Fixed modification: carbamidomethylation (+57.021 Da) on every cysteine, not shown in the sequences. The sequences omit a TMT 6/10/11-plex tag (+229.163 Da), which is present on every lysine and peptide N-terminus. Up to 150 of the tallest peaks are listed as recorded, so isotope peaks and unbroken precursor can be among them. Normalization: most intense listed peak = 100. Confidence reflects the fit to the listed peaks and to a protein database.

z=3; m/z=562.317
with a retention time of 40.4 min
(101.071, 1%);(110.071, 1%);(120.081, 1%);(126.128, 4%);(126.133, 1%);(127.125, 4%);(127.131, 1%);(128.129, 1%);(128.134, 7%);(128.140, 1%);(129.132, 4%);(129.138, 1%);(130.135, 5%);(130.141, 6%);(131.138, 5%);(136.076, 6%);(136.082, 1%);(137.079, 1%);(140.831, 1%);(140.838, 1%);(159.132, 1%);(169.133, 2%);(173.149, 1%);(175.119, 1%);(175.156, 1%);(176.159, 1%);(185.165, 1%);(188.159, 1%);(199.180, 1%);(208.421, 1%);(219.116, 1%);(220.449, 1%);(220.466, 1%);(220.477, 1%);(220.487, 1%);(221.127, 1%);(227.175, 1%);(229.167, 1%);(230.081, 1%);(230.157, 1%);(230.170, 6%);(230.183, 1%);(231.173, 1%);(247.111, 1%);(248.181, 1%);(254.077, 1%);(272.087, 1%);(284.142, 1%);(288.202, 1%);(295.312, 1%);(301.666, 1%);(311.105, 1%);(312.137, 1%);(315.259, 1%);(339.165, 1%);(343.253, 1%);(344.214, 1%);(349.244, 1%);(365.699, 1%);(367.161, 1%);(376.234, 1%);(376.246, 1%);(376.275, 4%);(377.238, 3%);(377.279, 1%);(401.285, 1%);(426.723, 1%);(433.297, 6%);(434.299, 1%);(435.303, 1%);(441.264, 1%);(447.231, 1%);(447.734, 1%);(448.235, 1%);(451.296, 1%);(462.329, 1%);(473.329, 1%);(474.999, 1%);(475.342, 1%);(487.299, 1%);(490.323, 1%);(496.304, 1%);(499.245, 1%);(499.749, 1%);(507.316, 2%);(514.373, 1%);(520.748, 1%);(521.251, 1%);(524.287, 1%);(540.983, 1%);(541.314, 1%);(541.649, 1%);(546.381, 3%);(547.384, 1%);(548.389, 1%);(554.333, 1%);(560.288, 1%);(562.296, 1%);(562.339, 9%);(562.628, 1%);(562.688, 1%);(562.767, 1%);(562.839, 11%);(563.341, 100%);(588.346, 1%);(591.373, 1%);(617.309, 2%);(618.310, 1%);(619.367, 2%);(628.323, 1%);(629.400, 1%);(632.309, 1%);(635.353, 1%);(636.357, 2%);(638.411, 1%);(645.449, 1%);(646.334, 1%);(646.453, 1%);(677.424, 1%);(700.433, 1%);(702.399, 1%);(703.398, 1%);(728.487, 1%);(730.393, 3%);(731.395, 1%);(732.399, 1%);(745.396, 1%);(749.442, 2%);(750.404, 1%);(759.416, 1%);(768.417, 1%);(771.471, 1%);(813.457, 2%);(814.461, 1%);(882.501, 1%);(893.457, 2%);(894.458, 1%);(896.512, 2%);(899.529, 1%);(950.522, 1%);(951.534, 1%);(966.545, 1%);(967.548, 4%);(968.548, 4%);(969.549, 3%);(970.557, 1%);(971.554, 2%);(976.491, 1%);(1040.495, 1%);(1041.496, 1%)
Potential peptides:
1. NSEGLYM[Oxidation]VLGK 99%
Molecular formula: C69[13C]8H127N15[15N]2O22S
Theoretical neutral mass: 1683.9271 Da
Backbone bonds with an ion: 9 of 10
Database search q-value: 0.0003
Measured neutral mass: 1683.929 Da
Residues whose order the peaks leave open: S2-E3
Assigned peaks: [(376.275, "y1 +K"), (433.297, "y2 +G"), (546.381, "y3 +L"), (645.449, "y4 +V"), (344.214, "b1 +N"), (560.288, "b3 +SE"), (617.309, "b4 +G"), (730.393, "b5 +L"), (893.457, "b6 +Y"), (1040.495, "b7 +M[Oxidation]"), (728.487, "y5-CH4SO"), (976.491, "b7-CH4SO"), (702.399, "a5"), (540.983, "parent-CH4SO^3"), (136.076, "Y immonium"), (230.170, "intact tag"), (126.128, "reporter ion"), (126.133, "reporter ion"), (127.125, "reporter ion"), (127.131, "reporter ion"), (128.129, "reporter ion"), (128.134, "reporter ion"), (128.140, "reporter ion"), (129.132, "reporter ion"), (129.138, "reporter ion"), (130.135, "reporter ion"), (130.141, "reporter ion"), (131.138, "reporter ion"), (137.079, "Y immonium isotope"), (231.173, "intact tag isotope"), (377.279, "y1 isotope"), (434.299, "y2 isotope"), (435.303, "y2 2nd isotope"), (541.314, "parent-CH4SO^3 isotope"), (541.649, "parent-CH4SO^3 2nd isotope"), (547.384, "y3 isotope"), (548.389, "y3 2nd isotope"), (618.310, "b4 isotope"), (646.453, "y4 isotope"), (703.398, "a5 isotope"), (731.395, "b5 isotope"), (732.399, "b5 2nd isotope"), (894.458, "b6 isotope"), (1041.496, "b7 isotope")]

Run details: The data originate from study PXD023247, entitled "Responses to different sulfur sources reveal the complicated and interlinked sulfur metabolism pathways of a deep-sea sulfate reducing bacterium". The sample was sourced from Oceanidesulfovibrio marinus. Sample conditions: run type: fraction series; strain: CS1; material: cells. Digestion protease: trypsin. The measurements used Q Exactive Plus as the mass spectrometer and HCD for fragmentation.